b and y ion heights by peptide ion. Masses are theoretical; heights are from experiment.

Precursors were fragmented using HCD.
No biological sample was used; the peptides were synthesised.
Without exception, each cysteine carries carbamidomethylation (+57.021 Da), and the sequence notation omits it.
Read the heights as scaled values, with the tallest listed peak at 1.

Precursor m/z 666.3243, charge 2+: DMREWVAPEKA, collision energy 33
218.150 = 0.870 y2
247.075 = 0.010 b2
258.145 = 0.090 y5 2+
347.193 = 0.160 y3
359.652 = 0.030 b5 2+
403.176 = 0.080 b3
409.187 = 0.030 b6 2+
444.245 = 0.600 y4
444.705 = 0.040 b7 2+
493.232 = 0.020 b8 2+
515.282 = 0.190 y5
532.218 = 0.080 b4
608.811 = 0.190 y10 2+
614.351 = 0.020 y6
718.298 = 0.200 b5
817.366 = 0.440 b6
888.403 = 1.000 b7
929.473 = 0.010 y8
985.456 = 0.020 b8
1114.499 = 0.360 b9

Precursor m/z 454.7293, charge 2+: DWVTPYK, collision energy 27
147.113 = 0.090 y1
302.114 = 0.560 b2
310.176 = 0.090 y2
397.216 = 0.020 y6 2+
401.182 = 0.040 b3
407.229 = 0.780 y3
502.230 = 0.020 b4
508.277 = 0.520 y4
607.345 = 1.000 y5

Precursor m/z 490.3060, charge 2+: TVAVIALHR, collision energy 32
175.119 = 0.100 y1
201.123 = 0.420 b2
272.160 = 0.340 b3
305.195 = 0.070 y5 2+
312.178 = 0.060 y2
354.729 = 0.030 y6 2+
371.229 = 0.070 b4
390.248 = 0.090 y7 2+
425.262 = 0.100 y3
439.782 = 0.020 y8 2+
496.299 = 0.330 y4
609.383 = 0.540 y5
708.452 = 0.270 y6
779.489 = 1.000 y7

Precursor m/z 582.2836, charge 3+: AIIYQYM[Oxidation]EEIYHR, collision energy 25
175.119 = 0.050 y1
185.128 = 0.450 b2
298.213 = 0.110 b3
312.178 = 0.060 y2
475.241 = 0.110 y3
497.227 = 0.020 y7 2+
578.758 = 0.170 y8 2+
588.325 = 0.050 y4
589.334 = 0.020 b5
642.788 = 0.280 y9 2+
717.368 = 0.030 y5
724.319 = 0.870 y10 2+
780.861 = 1.000 y11 2+
837.403 = 0.010 y12 2+
846.410 = 0.040 y6
993.446 = 0.040 y7
1156.509 = 0.070 y8
1157.518 = 0.040 b9
1284.568 = 0.010 y9

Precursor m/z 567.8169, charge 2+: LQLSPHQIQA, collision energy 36
218.114 = 0.120 y2
242.150 = 1.000 b2
355.234 = 0.080 b3
402.722 = 0.020 b7 2+
459.256 = 0.050 y4
539.319 = 0.010 b5
596.315 = 0.220 y5
676.378 = 0.290 b6
693.368 = 0.360 y6
780.400 = 0.090 y7
804.436 = 0.220 b7
893.484 = 0.120 y8
917.520 = 0.050 b8

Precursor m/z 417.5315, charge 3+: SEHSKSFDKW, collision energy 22
205.097 = 0.080 y1
217.082 = 0.190 b2
285.138 = 0.080 b5 2+
298.147 = 0.020 y4 2+
328.654 = 0.050 b6 2+
333.192 = 0.040 y2
341.663 = 0.070 y5 2+
354.141 = 0.070 b3
402.188 = 0.070 b7 2+
405.711 = 0.030 y6 2+
441.173 = 0.030 b4
448.219 = 0.100 y3
449.227 = 0.180 y7 2+
459.701 = 0.030 b8 2+
517.756 = 1.000 y8 2+
523.749 = 0.180 b9 2+
569.268 = 0.080 b5
582.278 = 0.060 y9 2+
595.287 = 0.080 y4
682.320 = 0.080 y5
918.395 = 0.020 b8

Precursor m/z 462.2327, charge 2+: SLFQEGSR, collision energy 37
175.119 = 0.250 y1
201.123 = 0.450 b2
262.151 = 0.050 y2
288.640 = 0.020 y5 2+
319.172 = 0.670 y3
348.192 = 0.020 b3
362.175 = 0.010 y6 2+
448.215 = 0.720 y4
576.274 = 0.640 y5
723.342 = 1.000 y6
836.426 = 0.010 y7

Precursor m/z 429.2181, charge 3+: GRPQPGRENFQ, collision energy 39
147.076 = 0.510 y1
214.130 = 0.625 b2
268.651 = 0.021 b5 2+
297.161 = 0.021 b6 2+
311.183 = 0.156 b3
375.212 = 0.240 b7 2+
439.241 = 0.417 b4
439.733 = 0.229 b8 2+
488.236 = 0.208 y8 2+
496.755 = 1.000 b9 2+
536.294 = 0.031 b5
537.230 = 0.062 y4
570.289 = 0.042 b10 2+
593.315 = 0.073 b6
750.353 = 0.021 y6
847.406 = 0.031 y7
878.459 = 0.010 b8
975.464 = 0.021 y8
992.502 = 0.021 b9

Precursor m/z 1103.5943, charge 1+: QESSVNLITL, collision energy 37
132.102 = 0.028 y1
233.150 = 0.141 y2
258.108 = 1.000 b2
345.140 = 0.451 b3
432.173 = 0.282 b4
531.241 = 0.127 b5
645.284 = 0.141 b6
758.368 = 0.042 b7

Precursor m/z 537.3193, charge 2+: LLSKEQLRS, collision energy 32
227.175 = 0.180 b2
262.151 = 0.040 y2
314.207 = 0.030 b3
375.235 = 0.040 y3
380.719 = 0.150 y6 2+
424.235 = 0.560 y7 2+
480.777 = 0.350 y8 2+
484.798 = 0.070 b8 2+
503.294 = 0.150 y4
571.345 = 0.020 b5
632.336 = 0.440 y5
699.404 = 0.010 b6
760.431 = 0.220 y6
847.463 = 1.000 y7
960.547 = 0.080 y8

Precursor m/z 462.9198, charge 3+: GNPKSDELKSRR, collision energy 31
172.072 = 0.120 b2
175.119 = 0.060 y1
273.677 = 0.010 y4 2+
330.219 = 0.090 y5 2+
394.741 = 0.120 y6 2+
418.252 = 0.020 y3
452.254 = 0.060 y7 2+
495.770 = 0.400 y8 2+
559.817 = 0.230 y9 2+
606.820 = 0.010 b11 2+
608.344 = 1.000 y10 2+
728.321 = 0.010 b7

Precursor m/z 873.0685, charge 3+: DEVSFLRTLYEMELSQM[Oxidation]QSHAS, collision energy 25
106.050 = 0.020 y1
245.077 = 0.430 b2
314.146 = 0.160 y3
344.145 = 0.190 b3
401.178 = 0.240 y4
402.669 = 0.110 y7 2+
431.177 = 0.070 b4
446.185 = 0.240 y8 2+
502.727 = 0.290 y9 2+
529.237 = 0.140 y5
612.817 = 0.110 b10 2+
632.768 = 0.060 y11 2+
676.272 = 0.340 y6
677.338 = 0.440 b11 2+
742.858 = 0.230 b12 2+
804.331 = 0.300 y7
807.379 = 0.500 b13 2+
847.431 = 0.440 b7
891.362 = 1.000 y8
907.438 = 0.080 b15 2+
948.479 = 0.090 b8
963.938 = 0.070 y16 2+
1004.447 = 0.270 y9
1020.480 = 0.080 y17 2+
1044.984 = 0.100 b17 2+
1061.563 = 0.290 b9
1094.014 = 0.090 y18 2+
1133.489 = 0.160 y10
1137.530 = 0.230 y19 2+
1187.064 = 0.080 y20 2+
1224.626 = 0.140 b10
1353.668 = 0.170 b11

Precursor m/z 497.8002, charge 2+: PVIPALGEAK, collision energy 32
147.113 = 0.020 y1
197.128 = 0.930 b2
218.150 = 0.060 y2
310.213 = 0.130 b3
343.198 = 0.100 y7 2+
347.193 = 0.010 y3
399.740 = 0.020 y8 2+
404.214 = 0.080 y4
517.298 = 0.090 y5
588.335 = 0.060 y6
685.388 = 1.000 y7
798.472 = 0.310 y8
897.540 = 0.070 y9